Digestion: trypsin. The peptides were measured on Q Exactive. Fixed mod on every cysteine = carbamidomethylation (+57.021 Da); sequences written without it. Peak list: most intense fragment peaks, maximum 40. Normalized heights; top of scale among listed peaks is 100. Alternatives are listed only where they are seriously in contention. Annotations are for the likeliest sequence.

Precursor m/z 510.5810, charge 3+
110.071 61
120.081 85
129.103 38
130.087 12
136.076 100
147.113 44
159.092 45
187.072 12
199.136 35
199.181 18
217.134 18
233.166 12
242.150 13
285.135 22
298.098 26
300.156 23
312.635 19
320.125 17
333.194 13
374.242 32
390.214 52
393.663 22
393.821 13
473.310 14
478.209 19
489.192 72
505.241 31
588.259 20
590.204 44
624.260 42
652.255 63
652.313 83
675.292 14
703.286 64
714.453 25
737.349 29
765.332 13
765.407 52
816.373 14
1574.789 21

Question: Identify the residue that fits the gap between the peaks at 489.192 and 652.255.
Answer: For a gap of 163.063, the match is tyrosine (Y), with residue mass 163.063.

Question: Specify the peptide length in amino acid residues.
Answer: Residue count: 12.

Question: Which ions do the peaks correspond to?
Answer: {"y1 +K": 147.113, "y2 +W": 333.194, "y3 +G": 390.214, "y4 +D": 505.241, "y5 +F": 652.313, "b2 +HF": 285.135, "b4 +M[+15.9949]G": 489.192, "b5 +Y": 652.255, "y1-18": 129.103, "y1-17": 130.087, "b5-64": 588.259, "a5": 624.260, "int FDG": 320.125, "int LLF": 374.242, "Imm-H": 110.071, "Imm-F": 120.081, "Imm-Y": 136.076, "Imm-W": 159.092}

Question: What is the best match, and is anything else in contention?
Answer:
1. HFM[+15.9949]GYLLFDGWK - confident

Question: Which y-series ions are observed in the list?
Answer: y1, y2, y3, y4 and y5.